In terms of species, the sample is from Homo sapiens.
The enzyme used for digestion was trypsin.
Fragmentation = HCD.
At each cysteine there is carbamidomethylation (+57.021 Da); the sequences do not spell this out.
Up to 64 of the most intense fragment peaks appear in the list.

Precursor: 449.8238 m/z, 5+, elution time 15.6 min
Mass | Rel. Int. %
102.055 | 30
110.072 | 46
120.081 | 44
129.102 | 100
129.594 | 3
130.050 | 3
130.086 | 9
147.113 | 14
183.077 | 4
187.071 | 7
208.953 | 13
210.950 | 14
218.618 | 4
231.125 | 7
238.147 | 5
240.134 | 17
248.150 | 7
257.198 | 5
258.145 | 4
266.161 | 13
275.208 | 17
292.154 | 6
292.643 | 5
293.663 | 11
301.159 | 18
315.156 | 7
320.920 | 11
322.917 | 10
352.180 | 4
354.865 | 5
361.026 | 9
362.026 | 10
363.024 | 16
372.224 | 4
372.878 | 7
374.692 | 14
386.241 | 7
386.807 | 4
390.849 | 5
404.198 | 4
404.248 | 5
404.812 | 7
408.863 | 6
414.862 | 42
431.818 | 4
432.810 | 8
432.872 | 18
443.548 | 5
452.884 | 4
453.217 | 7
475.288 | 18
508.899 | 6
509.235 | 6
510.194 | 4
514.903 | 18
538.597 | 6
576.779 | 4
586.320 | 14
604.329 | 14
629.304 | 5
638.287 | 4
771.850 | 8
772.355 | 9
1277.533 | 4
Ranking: {"HKSEFFEKHGEEGVEAEKK": 0.99}
PTMs: none | Precursor mass error: +0.7 ppm | Protein: Damage-control phosphatase ARMT1 (ARMT1, Q9H993) | Protein positions: 39-57 | Order taken from the database: H1-K2, S3-F5, F6-E11, E12-G13
Peak annotations: {"102.055": "imm. E", "110.072": "imm. H", "120.081": "imm. F", "129.102": "y1-H2O+", "129.594": "y2-NH3++", "130.086": "y1-NH3+", "147.113": "y1+", "238.147": "y4++", "248.150": "b2-H2O+", "257.198": "y2-H2O+", "266.161": "b2+", "275.208": "y2+", "293.663": "y5-H2O++", "315.156": "b5++", "386.241": "y3-H2O+", "404.248": "y3+", "452.884": "b11+++", "475.288": "y4+", "514.903": "b13+++", "576.779": "b9-H2O++", "586.320": "y5-H2O+", "604.329": "y5+", "629.304": "b5+", "771.850": "b13++", "772.355": "b13++ isotope"}